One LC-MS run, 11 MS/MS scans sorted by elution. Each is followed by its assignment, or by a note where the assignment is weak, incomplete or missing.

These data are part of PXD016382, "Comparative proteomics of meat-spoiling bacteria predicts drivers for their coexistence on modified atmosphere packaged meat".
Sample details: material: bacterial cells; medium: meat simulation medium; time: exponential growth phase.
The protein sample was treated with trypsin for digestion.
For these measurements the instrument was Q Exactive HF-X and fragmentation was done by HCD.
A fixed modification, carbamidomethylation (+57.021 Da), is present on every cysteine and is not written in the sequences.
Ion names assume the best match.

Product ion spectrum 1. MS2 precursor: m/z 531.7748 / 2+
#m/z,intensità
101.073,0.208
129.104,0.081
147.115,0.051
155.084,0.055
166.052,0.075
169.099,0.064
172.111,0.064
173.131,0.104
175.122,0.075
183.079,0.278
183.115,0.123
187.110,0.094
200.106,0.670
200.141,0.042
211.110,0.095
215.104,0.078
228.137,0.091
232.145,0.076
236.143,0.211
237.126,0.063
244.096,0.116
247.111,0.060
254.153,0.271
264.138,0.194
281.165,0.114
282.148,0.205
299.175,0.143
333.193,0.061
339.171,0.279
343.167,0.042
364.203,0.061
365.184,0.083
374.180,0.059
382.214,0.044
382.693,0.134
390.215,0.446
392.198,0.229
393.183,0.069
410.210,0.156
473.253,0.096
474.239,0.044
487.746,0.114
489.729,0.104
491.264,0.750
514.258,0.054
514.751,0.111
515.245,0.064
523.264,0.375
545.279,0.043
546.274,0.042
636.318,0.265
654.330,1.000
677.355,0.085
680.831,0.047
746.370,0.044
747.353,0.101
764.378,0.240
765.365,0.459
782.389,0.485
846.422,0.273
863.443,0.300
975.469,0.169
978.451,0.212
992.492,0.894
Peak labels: no assignments
Ranked matches: unidentified

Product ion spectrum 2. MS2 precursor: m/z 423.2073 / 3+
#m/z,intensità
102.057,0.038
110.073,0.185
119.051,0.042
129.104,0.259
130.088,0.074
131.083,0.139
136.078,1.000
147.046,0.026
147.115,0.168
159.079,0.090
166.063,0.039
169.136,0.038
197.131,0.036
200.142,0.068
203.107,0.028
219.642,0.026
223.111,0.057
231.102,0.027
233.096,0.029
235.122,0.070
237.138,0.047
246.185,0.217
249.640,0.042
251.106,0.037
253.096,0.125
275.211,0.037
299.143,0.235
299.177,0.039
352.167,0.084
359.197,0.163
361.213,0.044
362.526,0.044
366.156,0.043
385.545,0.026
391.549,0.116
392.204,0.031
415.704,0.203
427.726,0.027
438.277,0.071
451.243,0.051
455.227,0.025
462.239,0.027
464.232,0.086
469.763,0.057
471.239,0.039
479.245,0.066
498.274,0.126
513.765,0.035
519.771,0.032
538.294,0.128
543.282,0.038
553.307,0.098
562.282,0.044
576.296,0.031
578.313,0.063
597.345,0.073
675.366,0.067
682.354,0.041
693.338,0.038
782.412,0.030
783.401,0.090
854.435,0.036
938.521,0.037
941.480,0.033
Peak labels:
147.115: y1
275.211: y2
438.277: y3
219.642: y3^2
553.307: y4
682.354: y5
783.401: y6
392.204: y6^2
854.435: y7
427.726: y7^2
471.239: y8^2
129.104: y1-H2O
130.088: y1-NH3
299.143: a2
102.057: imm. E
136.078: imm. Y
Ranked matches:
  YYSATEN[Deamidated]YKK: 0.99
Molecular formula: C58H82N12O20 | Theoretical neutral mass: 1266.5768 Da | Bond coverage: 8 of 9 | Taxon: Carnobacterium maltaromaticum

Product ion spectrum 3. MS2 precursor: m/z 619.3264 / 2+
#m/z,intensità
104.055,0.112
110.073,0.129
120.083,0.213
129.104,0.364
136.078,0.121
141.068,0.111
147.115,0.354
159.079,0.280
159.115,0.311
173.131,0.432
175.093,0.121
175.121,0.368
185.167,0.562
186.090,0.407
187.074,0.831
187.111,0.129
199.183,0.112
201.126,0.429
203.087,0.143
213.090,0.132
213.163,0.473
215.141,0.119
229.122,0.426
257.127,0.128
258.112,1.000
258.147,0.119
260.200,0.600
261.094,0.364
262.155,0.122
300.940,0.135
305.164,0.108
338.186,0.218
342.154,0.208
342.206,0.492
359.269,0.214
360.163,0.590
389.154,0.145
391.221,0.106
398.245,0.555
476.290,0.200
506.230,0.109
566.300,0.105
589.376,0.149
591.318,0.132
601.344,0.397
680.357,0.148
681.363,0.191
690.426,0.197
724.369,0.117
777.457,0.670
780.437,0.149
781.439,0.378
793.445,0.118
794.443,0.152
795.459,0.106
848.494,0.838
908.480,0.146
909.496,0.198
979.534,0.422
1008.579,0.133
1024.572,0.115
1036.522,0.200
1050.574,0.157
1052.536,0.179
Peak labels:
175.121: y1
262.155: y2
476.290: y4
589.376: y5
690.426: y6
777.457: y7
848.494: y8
979.534: y9
1050.574: y10
187.074: b2
258.112: b3
389.154: b4
159.079: a2
104.055: imm. M
Ranked matches:
  DAAMASTITLSR picked at isotope +1: 0.99
Molecular formula: C50H89N15O19S | Theoretical neutral mass: 1235.6180 Da | Bond coverage: 9 of 11 | Taxon: Carnobacterium maltaromaticum

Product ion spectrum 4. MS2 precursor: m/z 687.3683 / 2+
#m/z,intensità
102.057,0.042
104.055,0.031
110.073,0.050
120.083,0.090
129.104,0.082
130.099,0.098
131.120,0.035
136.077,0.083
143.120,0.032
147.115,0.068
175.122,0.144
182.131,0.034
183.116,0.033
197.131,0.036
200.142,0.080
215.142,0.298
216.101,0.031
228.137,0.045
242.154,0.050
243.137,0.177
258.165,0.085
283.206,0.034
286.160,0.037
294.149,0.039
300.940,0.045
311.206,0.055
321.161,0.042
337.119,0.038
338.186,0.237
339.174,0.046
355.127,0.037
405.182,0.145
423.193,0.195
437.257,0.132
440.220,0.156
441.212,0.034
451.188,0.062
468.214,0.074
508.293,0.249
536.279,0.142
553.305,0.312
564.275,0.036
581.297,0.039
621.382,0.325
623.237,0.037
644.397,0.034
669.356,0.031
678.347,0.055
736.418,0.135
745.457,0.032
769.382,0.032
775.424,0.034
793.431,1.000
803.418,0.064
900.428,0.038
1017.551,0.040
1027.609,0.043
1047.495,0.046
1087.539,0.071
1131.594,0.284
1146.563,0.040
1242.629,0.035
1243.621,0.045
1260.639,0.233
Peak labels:
175.122: y1
338.186: y2
437.257: y3
508.293: y4
621.382: y5
793.431: y7
1131.594: y10
1260.639: y11
243.137: b2
468.214: b4
581.297: b5
321.161: y2-NH3
775.424: y7-H2O
1017.551: y9-NH3
1242.629: y11-H2O
1243.621: y11-NH3
451.188: b4-NH3
564.275: b5-NH3
215.142: a2
440.220: a4
553.305: a5
242.154: internal QL
337.119: internal ED[Dehydrated]Q-H2O
355.127: internal ED[Dehydrated]Q
102.057: imm. E
136.077: imm. Y
Ranked matches:
  IED[Dehydrated]QLGDLAVYR: 0.90
Molecular formula: C61H96N16O20 | Theoretical neutral mass: 1372.6987 Da | Bond coverage: 9 of 11 | Taxon: Carnobacterium maltaromaticum

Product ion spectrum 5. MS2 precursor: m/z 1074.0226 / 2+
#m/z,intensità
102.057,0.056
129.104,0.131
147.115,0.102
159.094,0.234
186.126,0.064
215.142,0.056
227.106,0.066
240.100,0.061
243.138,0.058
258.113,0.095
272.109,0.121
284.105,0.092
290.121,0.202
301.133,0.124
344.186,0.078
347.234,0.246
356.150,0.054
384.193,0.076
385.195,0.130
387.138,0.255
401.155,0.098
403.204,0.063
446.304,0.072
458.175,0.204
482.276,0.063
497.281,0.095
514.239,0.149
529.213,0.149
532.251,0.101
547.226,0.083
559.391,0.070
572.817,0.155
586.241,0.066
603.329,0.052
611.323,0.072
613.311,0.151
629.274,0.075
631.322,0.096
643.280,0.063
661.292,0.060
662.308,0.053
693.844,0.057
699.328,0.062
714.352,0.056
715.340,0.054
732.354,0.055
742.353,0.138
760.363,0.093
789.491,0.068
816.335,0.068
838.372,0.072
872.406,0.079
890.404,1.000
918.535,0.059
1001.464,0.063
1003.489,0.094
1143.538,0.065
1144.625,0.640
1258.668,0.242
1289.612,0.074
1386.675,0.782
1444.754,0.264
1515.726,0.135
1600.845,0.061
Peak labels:
147.115: y1
662.308: y6
890.404: y8
1003.489: y9
1289.612: y13
1386.675: y14
693.844: y14^2
1515.726: y15
872.406: y17^2
290.121: b3
403.204: b4
532.251: b5
631.322: b6
760.363: b7
1001.464: b10
1143.538: b12
129.104: y1-H2O
272.109: b3-H2O
385.195: b4-H2O
514.239: b5-H2O
613.311: b6-H2O
742.353: b7-H2O
603.329: a6
215.142: internal TI
227.106: internal EP
243.138: internal IE
258.113: internal ADA
344.186: internal TIE
384.193: internal PGSAA
497.281: internal PGSAAI
102.057: imm. E
Ranked matches:
  GMTIEVEPGSAAIPMEADAEK picked at isotope +1: 0.99
Molecular formula: C90H148N22O34S2 | Theoretical neutral mass: 2144.9970 Da | Bond coverage: 11 of 20 | Taxon: Carnobacterium maltaromaticum

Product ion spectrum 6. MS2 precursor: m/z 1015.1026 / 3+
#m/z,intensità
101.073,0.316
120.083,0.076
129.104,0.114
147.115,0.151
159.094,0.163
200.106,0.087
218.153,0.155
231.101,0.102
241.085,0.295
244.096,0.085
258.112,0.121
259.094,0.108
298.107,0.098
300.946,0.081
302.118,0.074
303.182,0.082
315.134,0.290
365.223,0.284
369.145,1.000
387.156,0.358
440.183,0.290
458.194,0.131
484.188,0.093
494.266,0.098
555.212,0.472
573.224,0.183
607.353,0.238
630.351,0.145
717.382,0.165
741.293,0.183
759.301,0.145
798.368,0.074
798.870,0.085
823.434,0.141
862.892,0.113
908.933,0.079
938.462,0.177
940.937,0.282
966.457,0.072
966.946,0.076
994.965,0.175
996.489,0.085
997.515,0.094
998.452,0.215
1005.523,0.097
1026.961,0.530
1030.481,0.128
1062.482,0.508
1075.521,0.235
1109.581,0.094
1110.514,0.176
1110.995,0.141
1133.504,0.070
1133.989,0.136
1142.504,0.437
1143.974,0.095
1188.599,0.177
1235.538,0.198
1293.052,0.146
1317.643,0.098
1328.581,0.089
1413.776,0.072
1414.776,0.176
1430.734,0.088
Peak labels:
147.115: y1
218.153: y2
365.223: y3
494.266: y4
607.353: y5
823.434: y7
938.462: y8
1075.521: y9
1188.599: y10
798.368: y13^2
862.892: y14^2
940.937: y16^2
998.452: y17^2
1026.961: y18^2
1062.482: y19^2
1142.504: y20^2
1235.538: y21^2
1293.052: y22^2
1328.581: y23^2
259.094: b2
387.156: b3
458.194: b4
573.224: b5
759.301: b6
129.104: y1-H2O
1317.643: y11-H2O
908.933: y16-CH4SO^2
966.457: y17-CH4SO^2
994.965: y18-CH4SO^2
1030.481: y19-CH4SO^2
1133.989: y20-NH3^2
241.085: b2-H2O
369.145: b3-H2O
440.183: b4-H2O
555.212: b5-H2O
741.293: b6-H2O
231.101: a2
200.106: internal QA
244.096: internal AGN[Deamidated]
258.112: internal EQ
302.118: internal DW
315.134: internal QAD
101.073: imm. Q
120.083: imm. F
159.094: imm. W
798.870: y13^2 M+1
Ranked matches:
  EEQADWCAGN[Deamidated]GVEMEM[Oxidation]LHDTDLEFAK picked at isotope +1: 0.90
Molecular formula: C127H188N32O49S3 | Theoretical neutral mass: 3041.2365 Da | Bond coverage: 20 of 25 | Taxon: Carnobacterium maltaromaticum

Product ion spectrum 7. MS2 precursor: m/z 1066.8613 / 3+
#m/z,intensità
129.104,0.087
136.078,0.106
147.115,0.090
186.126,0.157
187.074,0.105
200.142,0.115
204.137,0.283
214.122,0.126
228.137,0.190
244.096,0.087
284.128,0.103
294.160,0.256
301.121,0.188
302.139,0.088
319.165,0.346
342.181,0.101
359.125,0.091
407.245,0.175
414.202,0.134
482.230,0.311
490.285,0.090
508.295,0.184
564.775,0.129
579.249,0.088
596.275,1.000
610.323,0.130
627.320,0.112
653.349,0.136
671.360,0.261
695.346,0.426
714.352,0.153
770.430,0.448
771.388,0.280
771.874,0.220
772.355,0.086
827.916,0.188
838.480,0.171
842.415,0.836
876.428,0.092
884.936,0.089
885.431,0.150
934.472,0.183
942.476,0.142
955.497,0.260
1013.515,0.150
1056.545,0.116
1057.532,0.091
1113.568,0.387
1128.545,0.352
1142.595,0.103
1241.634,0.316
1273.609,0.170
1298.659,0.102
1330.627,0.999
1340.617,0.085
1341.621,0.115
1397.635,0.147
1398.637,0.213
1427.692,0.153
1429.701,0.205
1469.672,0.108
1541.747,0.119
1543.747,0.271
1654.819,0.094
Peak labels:
147.115: y1
204.137: y2
319.165: y3
482.230: y4
596.275: y5
695.346: y6
842.415: y7
955.497: y8
1056.545: y9
1113.568: y10
1273.609: y11
1330.627: y12
1429.701: y13
1543.747: y14
294.160: b3
407.245: b4
508.295: b5
671.360: b6
770.430: b7
942.476: b9
1013.515: b10
1128.545: b11
564.775: b11^2
1241.634: b12
1298.659: b13
1427.692: b14
714.352: b14^2
1541.747: b15
1654.819: b16
827.916: b16^2
884.936: b17^2
934.472: b18^2
186.126: y2-H2O
302.139: y3-NH3
579.249: y5-NH3
490.285: b5-H2O
653.349: b6-H2O
876.428: b17-NH3^2
129.104: a2
187.074: internal DA
200.142: internal NI-CO
214.122: internal NV
228.137: internal NI
244.096: internal EN
342.181: internal NIN
359.125: internal GDAD
414.202: internal LGEN
136.078: imm. Y
885.431: b17^2 M+1
Ranked matches:
  VGHLTYVGDADLGENINVGCGTIFVNYDGK picked at isotope +1: 0.99
Molecular formula: C140H213N37O47S | Theoretical neutral mass: 3196.5135 Da | Bond coverage: 26 of 29 | Taxon: Carnobacterium maltaromaticum

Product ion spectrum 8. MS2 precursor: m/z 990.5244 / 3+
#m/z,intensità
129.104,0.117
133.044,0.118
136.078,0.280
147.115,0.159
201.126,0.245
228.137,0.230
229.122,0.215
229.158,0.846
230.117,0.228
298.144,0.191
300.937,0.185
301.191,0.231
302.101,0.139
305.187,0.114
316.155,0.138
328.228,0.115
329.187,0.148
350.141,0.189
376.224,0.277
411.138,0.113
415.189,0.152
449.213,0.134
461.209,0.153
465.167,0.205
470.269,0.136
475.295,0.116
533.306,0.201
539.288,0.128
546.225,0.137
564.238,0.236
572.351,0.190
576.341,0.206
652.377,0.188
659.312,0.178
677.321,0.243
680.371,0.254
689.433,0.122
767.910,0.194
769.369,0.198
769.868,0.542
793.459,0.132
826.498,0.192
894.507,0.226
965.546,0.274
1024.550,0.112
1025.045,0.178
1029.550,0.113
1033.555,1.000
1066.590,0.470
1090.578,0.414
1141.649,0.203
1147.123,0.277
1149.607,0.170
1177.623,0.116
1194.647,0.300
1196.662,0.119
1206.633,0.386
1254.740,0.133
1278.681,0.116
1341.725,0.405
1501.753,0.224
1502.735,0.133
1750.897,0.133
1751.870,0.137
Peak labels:
147.115: y1
305.187: y3
376.224: y4
475.295: y5
576.341: y6
689.433: y7
826.498: y8
1141.649: y11
1033.555: y19^2
1090.578: y20^2
1147.123: y21^2
1196.662: y22^2
229.122: b2
415.189: b4
677.321: b6
129.104: y1-H2O
1024.550: y19-H2O^2
1025.045: y19-NH3^2
659.312: b6-H2O
201.126: a2
228.137: internal VAG
230.117: internal AGT
298.144: internal LSD-H2O
302.101: internal N[Deamidated]GE
316.155: internal LSD
329.187: internal TVAG
350.141: internal GEY
449.213: internal GEYV
465.167: internal N[Deamidated]GEY
136.078: imm. Y
Ranked matches:
  IN[Deamidated]GEYVINPTIEQNELSDIHLTVAGTK: 0.85
  something unlisted: 0.15
Molecular formula: C130H209N33O46 | Theoretical neutral mass: 2968.5029 Da | Bond coverage: 14 of 26 | Taxon: Carnobacterium maltaromaticum

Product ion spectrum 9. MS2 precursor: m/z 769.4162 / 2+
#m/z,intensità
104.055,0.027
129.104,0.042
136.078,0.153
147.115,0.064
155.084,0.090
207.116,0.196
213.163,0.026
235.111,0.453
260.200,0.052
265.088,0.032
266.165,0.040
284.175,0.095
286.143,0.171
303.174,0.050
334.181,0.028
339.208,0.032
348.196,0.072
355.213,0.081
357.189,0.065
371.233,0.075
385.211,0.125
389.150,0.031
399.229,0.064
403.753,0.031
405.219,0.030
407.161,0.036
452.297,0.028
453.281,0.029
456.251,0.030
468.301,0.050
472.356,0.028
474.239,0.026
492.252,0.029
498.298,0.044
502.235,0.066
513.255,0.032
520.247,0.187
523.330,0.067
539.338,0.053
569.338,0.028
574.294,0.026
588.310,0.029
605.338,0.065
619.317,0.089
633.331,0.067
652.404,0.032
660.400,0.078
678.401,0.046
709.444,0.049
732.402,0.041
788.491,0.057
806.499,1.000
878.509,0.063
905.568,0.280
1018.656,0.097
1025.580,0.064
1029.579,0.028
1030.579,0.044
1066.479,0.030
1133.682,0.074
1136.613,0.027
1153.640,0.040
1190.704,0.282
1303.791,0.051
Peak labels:
147.115: y1
260.200: y2
472.356: y4
878.509: y8
1025.580: y9
1153.640: y10
155.084: b2
513.255: b5
1066.479: b10
129.104: y1-H2O
1136.613: y10-NH3
104.055: imm. M
136.078: imm. Y
Ranked matches:
  PGMVQFGYADLVIK: 0.90
Molecular formula: C72H112N16O19S | Theoretical neutral mass: 1536.8010 Da | Bond coverage: 7 of 13 | Taxon: Carnobacterium maltaromaticum

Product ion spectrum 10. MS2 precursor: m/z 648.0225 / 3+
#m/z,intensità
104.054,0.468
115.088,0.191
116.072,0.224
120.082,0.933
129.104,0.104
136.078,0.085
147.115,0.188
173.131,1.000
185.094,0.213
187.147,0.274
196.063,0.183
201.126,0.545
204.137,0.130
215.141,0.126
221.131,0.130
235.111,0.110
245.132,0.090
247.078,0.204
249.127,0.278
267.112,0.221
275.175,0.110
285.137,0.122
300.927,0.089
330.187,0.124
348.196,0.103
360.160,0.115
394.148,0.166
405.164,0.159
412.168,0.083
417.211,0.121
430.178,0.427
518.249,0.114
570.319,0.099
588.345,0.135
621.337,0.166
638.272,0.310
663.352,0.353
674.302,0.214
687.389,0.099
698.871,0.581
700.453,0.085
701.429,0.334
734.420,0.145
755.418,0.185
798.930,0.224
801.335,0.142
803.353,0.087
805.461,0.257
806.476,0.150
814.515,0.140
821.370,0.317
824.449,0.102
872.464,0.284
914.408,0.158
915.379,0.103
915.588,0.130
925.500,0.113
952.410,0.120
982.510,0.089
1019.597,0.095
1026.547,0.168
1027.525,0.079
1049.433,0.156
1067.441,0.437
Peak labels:
147.115: y1
588.345: y5
701.429: y6
814.515: y7
285.137: b2
914.408: b8
129.104: y1-H2O
120.082: imm. F
Ranked matches:
  FHETINDGLTILN[Deamidated]NLVK: 0.55
  FHETINDGLTILNN[Deamidated]IVK: 0.10
  FHETINDGLTILN[Deamidated]NIVK: 0.10
  something unlisted: 0.25

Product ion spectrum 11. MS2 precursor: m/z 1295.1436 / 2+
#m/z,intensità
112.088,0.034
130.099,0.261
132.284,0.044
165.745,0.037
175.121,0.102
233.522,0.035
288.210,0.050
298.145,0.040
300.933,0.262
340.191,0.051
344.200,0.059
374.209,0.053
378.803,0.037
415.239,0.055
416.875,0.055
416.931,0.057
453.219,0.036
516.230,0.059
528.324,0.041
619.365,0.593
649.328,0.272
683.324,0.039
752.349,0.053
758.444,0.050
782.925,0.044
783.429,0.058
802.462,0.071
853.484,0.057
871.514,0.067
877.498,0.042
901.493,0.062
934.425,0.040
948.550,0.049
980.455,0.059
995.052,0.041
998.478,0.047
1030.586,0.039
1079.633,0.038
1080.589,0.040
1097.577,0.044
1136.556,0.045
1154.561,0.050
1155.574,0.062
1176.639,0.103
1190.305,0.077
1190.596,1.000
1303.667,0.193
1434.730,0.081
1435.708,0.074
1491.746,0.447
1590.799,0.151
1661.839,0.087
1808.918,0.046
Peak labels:
175.121: y1
288.210: y2
619.365: y5
1190.596: y11
1303.667: y12
1434.730: y13
1491.746: y14
1590.799: y15
1661.839: y16
1808.918: y17
998.478: b9
1154.561: b11
298.145: b3-H2O
980.455: b9-H2O
1136.556: b11-H2O
453.219: internal SFFA
112.088: imm. R-NH3
1155.574: b11 M+1
Ranked matches:
  LDSVMSFFAVGMIPTGSNDPYALR picked at isotope +1: 0.90
Molecular formula: C116H178N28O35S2 | Theoretical neutral mass: 2587.2451 Da | Bond coverage: 10 of 23